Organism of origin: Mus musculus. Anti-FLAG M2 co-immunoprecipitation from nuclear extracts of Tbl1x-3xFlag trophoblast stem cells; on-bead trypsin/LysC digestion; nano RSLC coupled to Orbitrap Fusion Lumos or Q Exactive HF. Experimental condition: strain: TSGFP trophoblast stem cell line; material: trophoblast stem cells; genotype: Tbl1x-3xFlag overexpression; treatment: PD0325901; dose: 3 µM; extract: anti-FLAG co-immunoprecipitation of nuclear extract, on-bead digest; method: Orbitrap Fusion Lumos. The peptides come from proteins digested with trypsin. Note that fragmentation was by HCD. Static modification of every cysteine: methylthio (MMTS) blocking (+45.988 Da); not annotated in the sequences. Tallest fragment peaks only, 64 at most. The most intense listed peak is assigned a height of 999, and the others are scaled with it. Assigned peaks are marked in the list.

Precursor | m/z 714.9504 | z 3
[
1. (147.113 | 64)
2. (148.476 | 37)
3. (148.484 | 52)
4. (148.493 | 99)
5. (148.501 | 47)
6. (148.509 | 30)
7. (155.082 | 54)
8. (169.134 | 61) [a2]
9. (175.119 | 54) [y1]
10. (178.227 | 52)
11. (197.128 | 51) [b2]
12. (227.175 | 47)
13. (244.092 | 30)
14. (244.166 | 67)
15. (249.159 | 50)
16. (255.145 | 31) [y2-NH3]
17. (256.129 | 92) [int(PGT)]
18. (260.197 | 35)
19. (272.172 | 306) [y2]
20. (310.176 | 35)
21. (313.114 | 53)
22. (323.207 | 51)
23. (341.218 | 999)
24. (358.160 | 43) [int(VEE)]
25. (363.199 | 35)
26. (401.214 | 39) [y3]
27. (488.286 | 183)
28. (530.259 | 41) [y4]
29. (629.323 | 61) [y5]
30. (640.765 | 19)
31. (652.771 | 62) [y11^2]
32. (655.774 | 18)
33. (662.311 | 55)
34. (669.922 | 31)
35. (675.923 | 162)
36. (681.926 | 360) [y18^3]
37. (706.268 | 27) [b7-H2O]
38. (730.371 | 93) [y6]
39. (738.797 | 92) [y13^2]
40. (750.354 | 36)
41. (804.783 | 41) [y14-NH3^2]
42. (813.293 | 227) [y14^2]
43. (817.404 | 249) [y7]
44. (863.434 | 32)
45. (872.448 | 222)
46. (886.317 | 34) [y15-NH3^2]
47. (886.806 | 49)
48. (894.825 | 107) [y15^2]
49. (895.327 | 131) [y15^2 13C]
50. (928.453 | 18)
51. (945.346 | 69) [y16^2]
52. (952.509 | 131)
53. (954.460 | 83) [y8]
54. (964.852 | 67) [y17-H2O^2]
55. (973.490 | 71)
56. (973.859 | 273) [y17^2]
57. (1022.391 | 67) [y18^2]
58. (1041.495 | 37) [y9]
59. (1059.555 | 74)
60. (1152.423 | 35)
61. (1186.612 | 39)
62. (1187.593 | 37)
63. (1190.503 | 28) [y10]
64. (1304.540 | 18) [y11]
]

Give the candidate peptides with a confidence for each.
VPGTYCGDNCSHSTVEEPR (0.99)